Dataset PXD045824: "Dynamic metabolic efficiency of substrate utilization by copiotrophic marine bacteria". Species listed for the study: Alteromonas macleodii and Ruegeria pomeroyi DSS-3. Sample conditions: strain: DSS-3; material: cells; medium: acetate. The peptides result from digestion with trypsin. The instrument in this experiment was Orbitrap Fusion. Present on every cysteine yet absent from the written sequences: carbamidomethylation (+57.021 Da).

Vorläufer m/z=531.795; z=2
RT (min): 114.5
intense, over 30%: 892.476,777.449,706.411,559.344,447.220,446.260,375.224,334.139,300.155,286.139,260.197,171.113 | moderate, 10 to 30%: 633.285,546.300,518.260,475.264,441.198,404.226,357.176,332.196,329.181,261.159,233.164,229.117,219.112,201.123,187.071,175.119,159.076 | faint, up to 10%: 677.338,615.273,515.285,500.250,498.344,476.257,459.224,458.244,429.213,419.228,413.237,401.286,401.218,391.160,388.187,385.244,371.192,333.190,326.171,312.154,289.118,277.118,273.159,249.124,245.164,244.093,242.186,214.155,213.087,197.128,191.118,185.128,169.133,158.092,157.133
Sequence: GLDAFLADIK (prob. 0.99)
Molecular formula: C49H79N11O15 | Share of listed intensity explained: 76% | Protein's organism: Ruegeria pomeroyi | Measured neutral mass: 1061.575 Da
Interpreted peaks: internal LA-CO at 157.13, internal DA-CO at 159.08, b2 at 171.11, internal LA at 185.13, internal DA at 187.07, internal AF-CO at 191.12, internal LD-CO at 201.12, internal AF at 219.11, internal LD at 229.12, internal FL-CO at 233.16, y2-H2O at 242.19, y2 at 260.20, internal FL at 261.16, b3 at 286.14, internal LDA at 300.16, a4 at 329.18, internal AFL at 332.20, internal DAF at 334.14, b4 at 357.18, y3 at 375.22, internal LADI at 413.24, y4 at 446.26, internal LDAF at 447.22, y5 at 559.34, y6 at 706.41, y7 at 777.45, y8 at 892.48